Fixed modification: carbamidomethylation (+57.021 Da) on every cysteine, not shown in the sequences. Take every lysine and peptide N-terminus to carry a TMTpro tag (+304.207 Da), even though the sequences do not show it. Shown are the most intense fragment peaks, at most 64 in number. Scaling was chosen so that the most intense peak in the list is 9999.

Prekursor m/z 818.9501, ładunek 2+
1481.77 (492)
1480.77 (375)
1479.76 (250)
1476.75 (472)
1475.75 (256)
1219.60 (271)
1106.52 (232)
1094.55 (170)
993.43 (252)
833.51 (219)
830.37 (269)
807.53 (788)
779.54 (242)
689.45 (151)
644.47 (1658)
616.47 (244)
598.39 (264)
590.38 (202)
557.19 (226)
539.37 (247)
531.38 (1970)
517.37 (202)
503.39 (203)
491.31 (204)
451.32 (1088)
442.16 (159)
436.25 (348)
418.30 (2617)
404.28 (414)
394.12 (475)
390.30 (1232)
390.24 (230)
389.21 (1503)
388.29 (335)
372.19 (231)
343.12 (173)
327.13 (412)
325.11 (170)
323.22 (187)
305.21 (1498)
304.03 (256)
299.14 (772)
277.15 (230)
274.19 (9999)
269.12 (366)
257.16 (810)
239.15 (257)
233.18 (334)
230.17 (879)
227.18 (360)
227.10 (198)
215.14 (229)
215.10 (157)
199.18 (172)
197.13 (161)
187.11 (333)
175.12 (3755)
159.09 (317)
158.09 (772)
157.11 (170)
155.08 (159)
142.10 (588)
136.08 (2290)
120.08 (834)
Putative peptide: LLLYYYDDVR, very high, 99%
Modifications: only the fixed ones
Precursor error: +1.4 ppm
Matched intensity: 76%
Cleavages seen: 7 of 9
From protein: Long-chain-fatty-acid--CoA ligase 1 (Acsl1, P18163)
Residues: 82-91
Protein's organism: Rattus norvegicus
Order not shown by the fragments: Y5-D7
Marked peaks:
imm(Y)	136.08
y1-H2O	157.11
y1-NH3	158.09
y1	175.12
internal DV-CO	187.11
internal LL-CO	199.18
internal DV	215.10
internal LL	227.18
y2-NH3	257.16
y2	274.19
internal LY	277.15
internal YY-CO	299.14
intact tag	305.21
internal YY	327.13
y3-NH3	372.19
y3	389.21
internal LLY	390.24
a1	390.30
internal YDD	394.12
b1	418.30
internal YYD	442.16
a2	503.39
b2	531.38
internal YYDD	557.19
a3	616.47
b3	644.47
a4	779.54
b4	807.53
y6	830.37
y7	993.43
y8	1106.52
y9	1219.60

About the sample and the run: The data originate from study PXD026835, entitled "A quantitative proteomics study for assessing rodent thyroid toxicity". Species: Rattus norvegicus. Recorded for this sample: strain: Wistar (RjHan:WI), male; material: liver; fraction: 2. The proteins underwent trypsin digestion. Measured on Q Exactive HF (HCD).